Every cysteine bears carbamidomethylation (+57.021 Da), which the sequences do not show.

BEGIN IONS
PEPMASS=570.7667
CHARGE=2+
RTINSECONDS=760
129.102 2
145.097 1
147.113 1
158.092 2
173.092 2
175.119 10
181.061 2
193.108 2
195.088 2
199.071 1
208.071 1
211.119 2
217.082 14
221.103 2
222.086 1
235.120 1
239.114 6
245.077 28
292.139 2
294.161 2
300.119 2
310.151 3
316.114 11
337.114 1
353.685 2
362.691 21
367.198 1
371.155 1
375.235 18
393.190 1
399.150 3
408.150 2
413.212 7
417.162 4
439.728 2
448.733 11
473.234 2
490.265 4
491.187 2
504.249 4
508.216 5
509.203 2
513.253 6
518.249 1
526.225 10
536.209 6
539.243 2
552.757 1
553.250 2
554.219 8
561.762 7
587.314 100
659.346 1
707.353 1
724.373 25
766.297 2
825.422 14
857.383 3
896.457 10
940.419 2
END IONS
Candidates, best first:
#1 DEATHPDSLR (prob. 0.99)
Modified residues: none
Share of listed intensity explained: 90%
Bond coverage: 8 of 9
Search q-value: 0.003
Termini: one end was not made by the enzyme
Residues whose order the peaks leave open: S8-L9
Peaks accounted for: y5 at 587.314 | b2 at 245.077 | y6 at 724.373 | y6 2+ at 362.691 | y3 at 375.235 | y7 at 825.422 | a2 at 217.082 | b3 at 316.114 | y8 2+ at 448.733 | y1 at 175.119 | y8 at 896.457 | a5 at 526.225 | b5 at 554.219 | y7 2+ at 413.212 | prec-H2O 2+ at 561.762 | y9 2+ at 513.253 | int TH at 239.114 | b5-H2O at 536.209 | y9-H2O 2+ at 504.249 | y4 at 490.265 | b4 at 417.162 | b4-H2O at 399.150 | int ATH at 310.151 | int PDS at 300.119 | y6-H2O 2+ at 353.685 | int TH-CO at 211.119 | int AT at 173.092 | y1-NH3 at 158.092 | b7 at 766.297 | int TH-H2O at 221.103 | y5 2+ at 294.161 | y8-H2O 2+ at 439.728 | int ATH-H2O at 292.139 | y4-NH3 at 473.234 | y6-NH3 at 707.353 | int AT-CO at 145.097 | int HP at 235.120

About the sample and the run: The enzyme used for digestion was trypsin. Instrument: Q Exactive HF; fragmentation: HCD.